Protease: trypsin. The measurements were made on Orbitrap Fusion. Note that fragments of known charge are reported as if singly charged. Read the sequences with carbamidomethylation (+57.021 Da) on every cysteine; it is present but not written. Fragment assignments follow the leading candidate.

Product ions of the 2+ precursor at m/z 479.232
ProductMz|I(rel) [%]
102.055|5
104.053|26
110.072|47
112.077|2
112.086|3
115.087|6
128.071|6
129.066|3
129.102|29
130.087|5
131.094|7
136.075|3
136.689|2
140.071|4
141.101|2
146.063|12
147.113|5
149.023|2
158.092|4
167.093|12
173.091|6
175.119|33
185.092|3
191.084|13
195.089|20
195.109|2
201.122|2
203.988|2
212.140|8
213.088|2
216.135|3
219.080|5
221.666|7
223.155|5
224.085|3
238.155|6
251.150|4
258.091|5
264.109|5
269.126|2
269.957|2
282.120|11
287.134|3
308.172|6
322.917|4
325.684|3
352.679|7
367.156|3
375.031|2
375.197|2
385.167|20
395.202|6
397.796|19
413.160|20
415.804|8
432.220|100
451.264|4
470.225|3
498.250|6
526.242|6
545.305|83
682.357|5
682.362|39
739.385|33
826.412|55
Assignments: y1 at 175.119; y3 at 375.197; y4 at 432.220; y5 at 545.305; y6 at 682.362; y7 at 739.385; y8 at 826.412; b2 at 219.080; b4 at 413.160; b5 at 526.242; y1-NH3 at 158.092; y2-NH3 at 287.134; b3-H2O at 258.091; a2 at 191.084; a4 at 385.167; a5 at 498.250; precursor-H2O++ at 470.225; int(GA) at 129.066; int(GH-CO) at 167.093; int(GH) at 195.089; int(HL-CO) at 223.155; int(HL) at 251.150; int(SGH-H2O) at 264.109; int(SGH) at 282.120; int(GHL) at 308.172; int(SGHL) at 395.202; imm(E) at 102.055; imm(M) at 104.053; imm(H) at 110.072; imm(R-NH3) at 112.086
Possible sequences:
1) MSGHLGAER (secure)
Molecular formula: C38H64N14O13S; Intensity explained: 75%; Measured neutral mass: 956.449 Da; Residues whose order the peaks leave open: A7-E8